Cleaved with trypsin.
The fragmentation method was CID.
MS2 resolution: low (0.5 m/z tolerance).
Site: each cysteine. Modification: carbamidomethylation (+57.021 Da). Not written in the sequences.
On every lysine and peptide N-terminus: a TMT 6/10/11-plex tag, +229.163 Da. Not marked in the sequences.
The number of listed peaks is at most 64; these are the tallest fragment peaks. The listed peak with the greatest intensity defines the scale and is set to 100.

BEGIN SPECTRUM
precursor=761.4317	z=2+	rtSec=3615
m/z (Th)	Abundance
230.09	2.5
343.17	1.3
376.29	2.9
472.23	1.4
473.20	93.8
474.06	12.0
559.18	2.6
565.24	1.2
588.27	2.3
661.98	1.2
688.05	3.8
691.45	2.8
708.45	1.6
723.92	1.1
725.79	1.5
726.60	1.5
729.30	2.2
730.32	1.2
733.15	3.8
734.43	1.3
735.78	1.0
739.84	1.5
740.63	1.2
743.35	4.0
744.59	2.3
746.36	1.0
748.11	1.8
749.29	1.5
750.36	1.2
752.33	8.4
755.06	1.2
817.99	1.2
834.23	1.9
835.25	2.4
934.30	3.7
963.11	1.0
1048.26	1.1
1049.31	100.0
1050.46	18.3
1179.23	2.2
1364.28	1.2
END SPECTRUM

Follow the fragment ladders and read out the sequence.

A neutral mass of 1520.849 Da follows from the precursor at m/z 761.4317 with charge 2+.

Reading the y ions from the C-terminus, with water plus a proton (19.018) as the start:
y1 376.29: +357.27 = K(+229.16)
y2 473.20: +96.91 = P
y3 588.27: +115.07 = D
y ion 1179.23: +590.96 = a gap of unknown composition
Remainder from the last y ion to MH+: 342.63 = L/I with the terminal +229.16

The b series goes from the N-terminus, and its starting value is a proton (1.007):
b ion 559.18: +558.17 = a gap of unknown composition
b ion 688.05: +128.87 = E
b ion 835.25: +147.20 = F
b ion 934.30: +99.05 = V
b ion 1049.31: +115.01 = D
MH+ - H2O - last b ion: 454.54 = possibly K(+229.16) + P

Joining the ladders at b 559.18 and y 1179.23: 215.55 = possibly N + T, or Q + S

What the steps support is L{215.55}EFVDPK; they leave the rest open. Leu and Ile weigh the same, so both are written L.

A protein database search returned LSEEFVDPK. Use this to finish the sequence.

SE accounts for the 215.55 gap (calc. 216.075).
Peptide mass: 1520.849 Da (calculated).

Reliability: probable
Fragment annotation: y1 at 376.29, y2 at 473.20, y2 M+1 at 474.06, b3 at 559.18, y3 at 588.27, b4 at 688.05, precursor-H2O++ at 752.33, b5 at 835.25, b6 at 934.30, b7 at 1049.31, b7 M+1 at 1050.46, y8 at 1179.23